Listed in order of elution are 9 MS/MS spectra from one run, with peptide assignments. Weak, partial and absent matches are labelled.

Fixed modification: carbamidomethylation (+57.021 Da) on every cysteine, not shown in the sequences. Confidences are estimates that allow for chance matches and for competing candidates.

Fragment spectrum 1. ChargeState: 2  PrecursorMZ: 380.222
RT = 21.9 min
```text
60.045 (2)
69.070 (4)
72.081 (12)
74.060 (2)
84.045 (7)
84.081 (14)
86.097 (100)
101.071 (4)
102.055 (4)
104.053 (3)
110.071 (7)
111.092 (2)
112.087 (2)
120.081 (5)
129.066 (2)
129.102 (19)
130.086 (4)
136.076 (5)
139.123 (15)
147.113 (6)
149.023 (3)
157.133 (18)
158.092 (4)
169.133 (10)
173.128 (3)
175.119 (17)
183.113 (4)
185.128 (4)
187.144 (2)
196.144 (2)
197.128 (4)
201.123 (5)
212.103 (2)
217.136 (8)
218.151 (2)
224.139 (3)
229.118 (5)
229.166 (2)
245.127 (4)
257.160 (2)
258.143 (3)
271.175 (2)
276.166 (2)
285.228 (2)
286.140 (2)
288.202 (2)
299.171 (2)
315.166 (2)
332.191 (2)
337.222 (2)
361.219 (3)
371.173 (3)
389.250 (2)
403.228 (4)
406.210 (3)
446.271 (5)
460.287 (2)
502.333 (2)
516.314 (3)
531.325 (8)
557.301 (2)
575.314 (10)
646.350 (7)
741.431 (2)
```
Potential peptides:
1) IDAVVSR (likely)
Fragment annotation:
86.097 imm L/I
175.119 y1
72.081 imm V
531.325 y5
646.350 y6
229.118 b2
201.123 a2
245.127 y2-NH3
158.092 y1-NH3
361.219 y3
286.140 internal DAV
460.287 y4
112.087 imm R-NH3
315.166 y6-NH3(2+)
60.045 imm S
257.160 y5-H2O(2+)

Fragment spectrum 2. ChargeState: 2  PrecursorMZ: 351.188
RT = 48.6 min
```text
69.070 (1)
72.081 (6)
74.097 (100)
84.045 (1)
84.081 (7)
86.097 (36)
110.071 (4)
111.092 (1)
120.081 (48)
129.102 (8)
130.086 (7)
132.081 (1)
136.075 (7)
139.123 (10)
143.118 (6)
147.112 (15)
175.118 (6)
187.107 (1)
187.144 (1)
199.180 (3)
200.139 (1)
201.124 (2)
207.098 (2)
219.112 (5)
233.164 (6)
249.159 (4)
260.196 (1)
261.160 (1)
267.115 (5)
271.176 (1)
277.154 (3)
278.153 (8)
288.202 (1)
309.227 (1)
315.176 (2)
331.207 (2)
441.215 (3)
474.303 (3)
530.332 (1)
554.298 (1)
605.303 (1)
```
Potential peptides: unknown

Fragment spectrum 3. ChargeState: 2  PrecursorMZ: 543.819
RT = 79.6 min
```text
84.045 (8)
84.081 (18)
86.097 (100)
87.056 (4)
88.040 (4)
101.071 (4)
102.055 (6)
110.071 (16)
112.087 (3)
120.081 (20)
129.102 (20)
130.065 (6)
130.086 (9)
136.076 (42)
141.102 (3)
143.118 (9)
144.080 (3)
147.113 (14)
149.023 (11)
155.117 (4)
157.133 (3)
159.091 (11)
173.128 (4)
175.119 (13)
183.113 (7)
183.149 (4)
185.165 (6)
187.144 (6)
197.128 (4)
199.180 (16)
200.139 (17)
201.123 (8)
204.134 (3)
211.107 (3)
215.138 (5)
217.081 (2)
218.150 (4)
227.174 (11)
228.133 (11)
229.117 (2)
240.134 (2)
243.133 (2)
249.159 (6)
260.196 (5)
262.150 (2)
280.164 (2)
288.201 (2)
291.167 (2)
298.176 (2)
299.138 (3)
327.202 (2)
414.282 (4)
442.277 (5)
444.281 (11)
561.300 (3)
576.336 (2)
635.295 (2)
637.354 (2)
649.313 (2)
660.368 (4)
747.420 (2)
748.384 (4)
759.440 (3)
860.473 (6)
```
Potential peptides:
1) ILISSEPSLK (toss-up)
Fragment annotation:
86.097 imm L/I
129.102 y1-H2O
84.081 imm K-NH3
199.180 a2
147.113 y1
444.281 y4
227.174 b2
130.086 y1-NH3
84.045 imm E-H2O
102.055 imm E
860.473 y8
260.196 y2
280.164 internal PSL-H2O
298.176 internal PSL

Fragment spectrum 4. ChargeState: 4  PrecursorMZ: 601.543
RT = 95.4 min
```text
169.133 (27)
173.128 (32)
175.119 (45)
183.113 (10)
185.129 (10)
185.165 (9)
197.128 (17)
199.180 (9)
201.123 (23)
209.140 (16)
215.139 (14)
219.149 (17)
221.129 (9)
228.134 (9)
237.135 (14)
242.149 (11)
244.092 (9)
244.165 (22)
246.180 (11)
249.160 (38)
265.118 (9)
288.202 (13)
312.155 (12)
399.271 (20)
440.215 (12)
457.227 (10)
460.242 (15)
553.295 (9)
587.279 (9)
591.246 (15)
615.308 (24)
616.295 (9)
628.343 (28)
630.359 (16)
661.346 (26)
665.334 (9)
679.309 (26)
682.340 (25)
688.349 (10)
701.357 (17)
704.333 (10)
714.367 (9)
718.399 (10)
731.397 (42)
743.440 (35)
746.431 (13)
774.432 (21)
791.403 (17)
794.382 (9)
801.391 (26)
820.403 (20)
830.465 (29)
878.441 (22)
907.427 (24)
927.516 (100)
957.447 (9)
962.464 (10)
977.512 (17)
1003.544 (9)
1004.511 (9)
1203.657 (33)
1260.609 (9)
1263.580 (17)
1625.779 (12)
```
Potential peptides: unidentified

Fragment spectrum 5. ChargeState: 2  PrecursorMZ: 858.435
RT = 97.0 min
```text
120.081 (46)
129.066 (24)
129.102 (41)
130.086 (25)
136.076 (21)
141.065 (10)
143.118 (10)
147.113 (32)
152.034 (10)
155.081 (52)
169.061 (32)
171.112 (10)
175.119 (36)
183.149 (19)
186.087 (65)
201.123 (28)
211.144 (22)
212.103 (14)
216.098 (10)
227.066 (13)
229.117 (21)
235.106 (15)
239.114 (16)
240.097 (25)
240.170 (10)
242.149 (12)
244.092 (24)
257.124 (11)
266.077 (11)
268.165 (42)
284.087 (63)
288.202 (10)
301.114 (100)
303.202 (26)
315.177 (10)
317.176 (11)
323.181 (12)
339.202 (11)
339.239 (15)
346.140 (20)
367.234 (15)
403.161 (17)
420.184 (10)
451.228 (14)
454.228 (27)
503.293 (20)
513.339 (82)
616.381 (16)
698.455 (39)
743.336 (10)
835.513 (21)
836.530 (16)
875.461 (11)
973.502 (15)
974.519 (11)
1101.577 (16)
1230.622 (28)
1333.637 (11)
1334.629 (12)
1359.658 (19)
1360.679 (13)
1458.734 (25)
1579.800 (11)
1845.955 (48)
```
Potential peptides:
1) QQVEEQDEIINTLR as its M+1 isotope (very likely)
Elemental formula: C71H119N21O28
Cleavages seen: 8 of 13
Fragment annotation:
175.119 y1
1230.622 y10
240.097 b2-NH3
1458.734 y12
503.293 y4
1359.658 y11
239.114 b2-H2O
1101.577 y9
616.381 y5
257.124 b2
288.202 y2

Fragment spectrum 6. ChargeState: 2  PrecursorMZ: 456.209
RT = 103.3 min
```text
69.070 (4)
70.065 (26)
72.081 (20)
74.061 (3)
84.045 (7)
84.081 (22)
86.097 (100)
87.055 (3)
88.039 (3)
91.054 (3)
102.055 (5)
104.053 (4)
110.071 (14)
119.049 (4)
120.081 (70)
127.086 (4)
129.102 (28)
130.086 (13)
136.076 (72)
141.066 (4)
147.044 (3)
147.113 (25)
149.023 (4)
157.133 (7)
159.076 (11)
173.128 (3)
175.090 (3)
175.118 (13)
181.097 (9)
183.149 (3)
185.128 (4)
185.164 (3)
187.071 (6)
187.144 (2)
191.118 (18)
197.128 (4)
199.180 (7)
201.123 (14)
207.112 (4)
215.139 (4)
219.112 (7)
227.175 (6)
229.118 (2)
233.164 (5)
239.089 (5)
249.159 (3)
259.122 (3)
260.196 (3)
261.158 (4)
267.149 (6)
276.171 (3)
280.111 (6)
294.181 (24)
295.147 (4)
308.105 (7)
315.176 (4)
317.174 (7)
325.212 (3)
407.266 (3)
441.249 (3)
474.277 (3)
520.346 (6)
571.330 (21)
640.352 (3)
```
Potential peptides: no confident match

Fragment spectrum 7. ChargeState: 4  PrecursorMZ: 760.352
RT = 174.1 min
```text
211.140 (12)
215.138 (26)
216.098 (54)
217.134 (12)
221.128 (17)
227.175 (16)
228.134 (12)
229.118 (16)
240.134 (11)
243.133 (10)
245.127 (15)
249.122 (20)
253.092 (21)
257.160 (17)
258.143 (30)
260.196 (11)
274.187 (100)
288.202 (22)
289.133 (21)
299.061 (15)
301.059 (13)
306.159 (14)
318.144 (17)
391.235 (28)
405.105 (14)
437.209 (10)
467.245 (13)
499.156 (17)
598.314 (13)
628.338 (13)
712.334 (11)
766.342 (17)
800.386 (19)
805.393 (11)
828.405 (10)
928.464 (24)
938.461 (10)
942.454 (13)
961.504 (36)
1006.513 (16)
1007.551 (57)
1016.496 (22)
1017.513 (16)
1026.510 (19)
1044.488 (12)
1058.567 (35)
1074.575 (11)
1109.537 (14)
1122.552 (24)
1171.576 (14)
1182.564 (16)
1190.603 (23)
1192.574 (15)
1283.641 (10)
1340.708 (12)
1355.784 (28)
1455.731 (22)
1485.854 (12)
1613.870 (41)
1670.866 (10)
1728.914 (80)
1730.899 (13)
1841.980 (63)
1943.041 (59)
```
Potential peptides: unassigned

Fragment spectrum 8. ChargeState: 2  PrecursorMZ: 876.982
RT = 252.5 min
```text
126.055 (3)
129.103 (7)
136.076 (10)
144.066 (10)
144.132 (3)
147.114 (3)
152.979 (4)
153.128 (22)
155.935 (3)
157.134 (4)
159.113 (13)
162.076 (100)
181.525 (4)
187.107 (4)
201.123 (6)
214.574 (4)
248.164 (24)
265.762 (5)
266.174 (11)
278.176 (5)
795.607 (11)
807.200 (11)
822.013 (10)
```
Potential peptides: no reliable match

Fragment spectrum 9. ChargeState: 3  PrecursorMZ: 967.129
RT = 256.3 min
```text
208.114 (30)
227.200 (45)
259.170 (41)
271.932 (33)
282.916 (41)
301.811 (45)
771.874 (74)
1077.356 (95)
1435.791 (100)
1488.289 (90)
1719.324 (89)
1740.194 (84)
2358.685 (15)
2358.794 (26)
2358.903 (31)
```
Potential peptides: none found

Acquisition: Sample source (organism): Schistosoma mansoni. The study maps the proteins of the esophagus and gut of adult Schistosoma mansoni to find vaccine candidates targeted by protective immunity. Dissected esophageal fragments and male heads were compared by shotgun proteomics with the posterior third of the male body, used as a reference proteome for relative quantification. Sample conditions: material: male posterior third (back end); time: adult, 45 days after mouse infection; sex: male. Proteins were digested with trypsin.